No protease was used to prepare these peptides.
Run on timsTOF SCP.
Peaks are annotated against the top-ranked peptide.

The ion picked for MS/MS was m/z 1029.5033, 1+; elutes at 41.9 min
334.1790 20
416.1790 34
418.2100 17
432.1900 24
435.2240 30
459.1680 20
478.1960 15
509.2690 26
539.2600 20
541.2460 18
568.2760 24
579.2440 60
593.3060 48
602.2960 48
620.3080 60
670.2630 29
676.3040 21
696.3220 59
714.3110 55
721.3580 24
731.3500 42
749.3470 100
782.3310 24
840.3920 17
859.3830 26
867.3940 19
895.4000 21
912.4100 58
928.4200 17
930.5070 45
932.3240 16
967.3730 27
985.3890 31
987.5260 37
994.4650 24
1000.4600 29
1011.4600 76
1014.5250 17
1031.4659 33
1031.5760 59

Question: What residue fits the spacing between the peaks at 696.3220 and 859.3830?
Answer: The gap equals 163.0610 and corresponds to tyrosine (Y), which has a residue mass of 163.0633.

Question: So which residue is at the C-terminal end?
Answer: Valine, written V.

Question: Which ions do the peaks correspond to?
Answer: 696.3220 is y6 | 859.3830 is y7 +Y | 334.1790 is b3 +GLY | 435.2240 is b4 +T | 620.3080 is b6 +GQ | 749.3470 is b7 +E | 912.4100 is b8 +Y | 602.2960 is b6-H2O | 721.3580 is a7 | 416.1790 is internal TGQE | 478.1960 is internal GQEY

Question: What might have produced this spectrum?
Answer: GLYTGQEYV (very strong)

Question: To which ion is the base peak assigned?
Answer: Identity of m/z 749.3470: b7 - the first 7 residues (GLYTGQE), charge 1+.

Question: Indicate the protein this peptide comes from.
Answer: V-type proton ATPase 116 kDa subunit a 2 (ATP6V0A2, Q9Y487), residues 640 to 648.

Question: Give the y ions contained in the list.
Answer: y6 and y7.